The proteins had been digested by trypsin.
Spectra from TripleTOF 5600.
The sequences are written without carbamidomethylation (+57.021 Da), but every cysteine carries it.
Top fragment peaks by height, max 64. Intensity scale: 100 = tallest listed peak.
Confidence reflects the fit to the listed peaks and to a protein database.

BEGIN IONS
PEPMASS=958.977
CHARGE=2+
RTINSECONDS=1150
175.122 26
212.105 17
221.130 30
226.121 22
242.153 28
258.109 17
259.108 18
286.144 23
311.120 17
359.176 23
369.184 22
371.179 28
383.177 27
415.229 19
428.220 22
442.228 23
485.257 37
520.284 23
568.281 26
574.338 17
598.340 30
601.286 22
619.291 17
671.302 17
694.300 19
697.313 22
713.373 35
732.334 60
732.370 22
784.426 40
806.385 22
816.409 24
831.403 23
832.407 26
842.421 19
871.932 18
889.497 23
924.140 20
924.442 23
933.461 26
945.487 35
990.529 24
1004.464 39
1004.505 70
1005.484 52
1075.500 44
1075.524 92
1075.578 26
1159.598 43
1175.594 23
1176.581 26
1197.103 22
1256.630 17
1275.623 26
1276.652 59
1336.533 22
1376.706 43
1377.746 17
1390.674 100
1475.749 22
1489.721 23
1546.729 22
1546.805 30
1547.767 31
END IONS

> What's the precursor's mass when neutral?
Result 1915.939 Da; calc: (m/z − 1.00728) × 2.

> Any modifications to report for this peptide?
No, there is none to report.

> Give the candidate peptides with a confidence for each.
IQEGVDSLAGYADIFYR
Confidence: very strong, 99%

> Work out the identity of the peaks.
175.122 [y1]; 485.257 [y3]; 598.340 [y4]; 713.373 [y5]; 1004.464 [y8]; 1075.524 [y9]; 1275.623 [y11]; 1390.674 [y12]; 1489.721 [y13]; 1546.729 [y14]; 242.153 [b2]; 428.220 [b4]; 842.421 [b8]

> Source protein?
Propionyl-CoA carboxylase beta chain, mitochondrial (A0A0K0EF78), residues 166 to 182; the same sequence is also encoded elsewhere (other genes: 1).

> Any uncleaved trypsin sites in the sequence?
None present.

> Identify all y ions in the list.
y1, y3, y4, y5, y8, y9, y11, y12, y13 and y14.

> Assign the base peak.
The ion y12 accounts for m/z 1390.674: the last 12 residues (DSLAGYADIFYR), charge 1+.